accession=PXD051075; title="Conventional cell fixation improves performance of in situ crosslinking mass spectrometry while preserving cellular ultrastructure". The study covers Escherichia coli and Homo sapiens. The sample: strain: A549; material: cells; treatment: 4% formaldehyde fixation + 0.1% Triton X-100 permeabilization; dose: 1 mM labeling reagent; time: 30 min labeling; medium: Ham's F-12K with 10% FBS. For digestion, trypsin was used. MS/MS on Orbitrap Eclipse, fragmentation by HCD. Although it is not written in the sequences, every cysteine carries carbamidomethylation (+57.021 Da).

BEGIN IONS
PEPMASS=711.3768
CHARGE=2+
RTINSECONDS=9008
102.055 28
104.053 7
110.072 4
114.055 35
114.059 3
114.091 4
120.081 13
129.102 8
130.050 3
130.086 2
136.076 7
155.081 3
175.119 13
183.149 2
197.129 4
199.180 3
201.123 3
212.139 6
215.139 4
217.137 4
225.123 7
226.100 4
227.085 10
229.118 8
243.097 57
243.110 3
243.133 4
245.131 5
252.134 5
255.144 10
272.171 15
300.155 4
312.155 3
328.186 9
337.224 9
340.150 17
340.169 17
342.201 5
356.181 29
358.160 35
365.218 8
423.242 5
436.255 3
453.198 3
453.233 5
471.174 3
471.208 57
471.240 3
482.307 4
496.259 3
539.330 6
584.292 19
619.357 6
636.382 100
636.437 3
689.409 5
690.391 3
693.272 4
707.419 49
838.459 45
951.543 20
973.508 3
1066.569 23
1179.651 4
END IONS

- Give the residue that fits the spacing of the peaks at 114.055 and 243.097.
  It works out to 129.042, which fits glutamate (E) (residue mass 129.043).

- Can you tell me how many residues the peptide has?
  A total of 13 residues.

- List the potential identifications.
  - [+42.0106]-AELDLMAPGPLPR (99%)

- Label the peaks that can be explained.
  imm. E (102.06); imm. M (104.05); b1 (114.06); internal PG (155.08); y1 (175.12); internal LD-CO (201.12); internal EL-CO (215.14); internal LM-CO (217.14); internal EL-H2O (225.12); internal LD (229.12); b2 (243.10); internal EL (243.13); internal LM (245.13); internal PGP (252.13); y2-NH3 (255.14); y2 (272.17); a3 (328.19); internal ELD-H2O (340.15); internal LDL (342.20); b3 (356.18); internal ELD (358.16); internal PGPL (365.22); b4-H2O (453.20); b4 (471.21); y4 (482.31); y5 (539.33); b5 (584.29); y6-NH3 (619.36); y6 (636.38); y7-NH3 (690.39); y7 (707.42); y8 (838.46); y9 (951.54); y10 (1066.57); y11 (1179.65)

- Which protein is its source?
  Tripartite motif-containing protein 16 (TRIM16, O95361, Homo sapiens), residues 2 to 14.

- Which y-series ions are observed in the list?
  y1, y2, y4, y5, y6, y7, y8, y9, y10 and y11.

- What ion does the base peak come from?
  m/z 636.382 corresponds to y6, i.e. the last 6 residues (PGPLPR), charge 1+.

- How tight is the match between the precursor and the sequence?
  Theoretical m/z = 711.3765, thus error = +0.4 ppm.